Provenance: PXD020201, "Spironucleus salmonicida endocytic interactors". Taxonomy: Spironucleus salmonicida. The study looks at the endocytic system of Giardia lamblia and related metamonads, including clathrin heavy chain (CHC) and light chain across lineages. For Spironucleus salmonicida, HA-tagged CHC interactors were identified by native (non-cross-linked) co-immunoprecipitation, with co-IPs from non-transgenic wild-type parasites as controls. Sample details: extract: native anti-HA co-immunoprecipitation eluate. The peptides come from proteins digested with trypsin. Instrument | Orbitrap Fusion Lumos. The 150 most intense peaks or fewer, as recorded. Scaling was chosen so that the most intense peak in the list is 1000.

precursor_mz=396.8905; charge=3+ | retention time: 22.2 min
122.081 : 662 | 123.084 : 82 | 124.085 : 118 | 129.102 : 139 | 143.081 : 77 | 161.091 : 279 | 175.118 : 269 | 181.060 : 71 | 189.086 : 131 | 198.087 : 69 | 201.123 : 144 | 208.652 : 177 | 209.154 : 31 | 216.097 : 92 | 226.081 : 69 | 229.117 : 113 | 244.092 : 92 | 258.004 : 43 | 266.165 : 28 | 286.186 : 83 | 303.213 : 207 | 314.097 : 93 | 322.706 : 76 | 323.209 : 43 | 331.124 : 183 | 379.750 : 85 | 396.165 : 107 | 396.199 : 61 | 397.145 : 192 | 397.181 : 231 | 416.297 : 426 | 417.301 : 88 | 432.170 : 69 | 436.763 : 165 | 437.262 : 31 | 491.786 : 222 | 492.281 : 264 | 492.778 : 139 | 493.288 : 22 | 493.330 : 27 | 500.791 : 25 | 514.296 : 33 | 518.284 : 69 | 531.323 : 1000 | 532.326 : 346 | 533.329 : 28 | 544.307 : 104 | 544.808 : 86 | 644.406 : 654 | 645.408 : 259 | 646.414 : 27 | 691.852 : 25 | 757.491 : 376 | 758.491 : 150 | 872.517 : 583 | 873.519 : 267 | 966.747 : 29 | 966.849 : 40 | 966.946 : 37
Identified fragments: 175.12 [y1 +R]; 303.21 [y2 +K]; 416.30 [y3 +L]; 208.65 [y3++]; 531.32 [y4 +D]; 266.17 [y4++]; 644.41 [y5 +I]; 322.71 [y5++]; 757.49 [y6 +L]; 872.52 [y7 +D]; 436.76 [y7++]; 500.79 [y8++ +Q]; 544.31 [y9++ +S]; 189.09 [b2 +TS]; 432.17 [b4 +QD]; 286.19 [y2-NH3]; 514.30 [y4-NH3]; 491.79 [y8-H2O++]; 492.28 [y8-NH3++]; 161.09 [a2]; 198.09 [int(SQ-H2O)]; 201.12 [int(DL-CO)]; 216.10 [int(SQ)]; 229.12 [int(DL)]; 244.09 [int(QD)]; 331.12 [int(SQD)]; 209.15 [y3++ iso1]; 323.21 [y5++ iso1]; 417.30 [y3 iso1]; 437.26 [y7++ iso1]; 492.78 [y8-NH3++ iso1]; 532.33 [y4 iso1]; 533.33 [y4 iso2]; 544.81 [y9++ iso1]; 645.41 [y5 iso1]; 646.41 [y5 iso2]; 758.49 [y6 iso1]; 873.52 [y7 iso1]
Peptide candidates:
* TSQDLIDLKR (very high)
Formula: C50H89N15O18
Calculated mass: 1187.6510 Da
Mass error: -1.1 ppm
Share of listed intensity explained: 76%
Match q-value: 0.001
Protein: Uncharacterized protein (SS50377_16547, V6LGS7)
Position in protein: 52-61